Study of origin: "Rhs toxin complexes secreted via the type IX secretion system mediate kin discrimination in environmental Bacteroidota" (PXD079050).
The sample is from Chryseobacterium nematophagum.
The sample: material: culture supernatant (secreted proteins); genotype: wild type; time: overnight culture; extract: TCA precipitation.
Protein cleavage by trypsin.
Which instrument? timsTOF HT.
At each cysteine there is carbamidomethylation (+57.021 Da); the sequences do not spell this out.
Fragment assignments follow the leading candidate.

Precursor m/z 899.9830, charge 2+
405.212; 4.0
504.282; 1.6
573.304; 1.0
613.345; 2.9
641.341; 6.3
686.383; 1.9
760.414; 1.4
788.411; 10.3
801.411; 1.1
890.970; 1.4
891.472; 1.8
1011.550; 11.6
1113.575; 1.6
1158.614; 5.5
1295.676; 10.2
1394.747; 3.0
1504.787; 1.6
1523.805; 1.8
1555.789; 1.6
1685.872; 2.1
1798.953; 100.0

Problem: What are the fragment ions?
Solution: 573.304 y(5), 686.383 y(6) +I, 801.411 y(7) +D, 1011.550 y(9) +PI, 1158.614 y(10) +F, 1295.676 y(11) +H, 1394.747 y(12) +V, 1685.872 y(14) +YQ, 405.212 b(3) +IYQ, 504.282 b(4) +V, 641.341 b(5) +H, 788.411 b(6) +F, 1113.575 b(9) +PID, 1555.789 b(13), 1504.787 y(13)-H2O, 613.345 a(5), 760.414 a(6), 890.970 parent-H2O^2, 891.472 parent-NH3^2, 1798.953 parent

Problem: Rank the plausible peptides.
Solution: IYQVHFPIDISNQPK (99%)

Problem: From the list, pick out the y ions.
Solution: y5, y6, y7, y9, y10, y11, y12 and y14.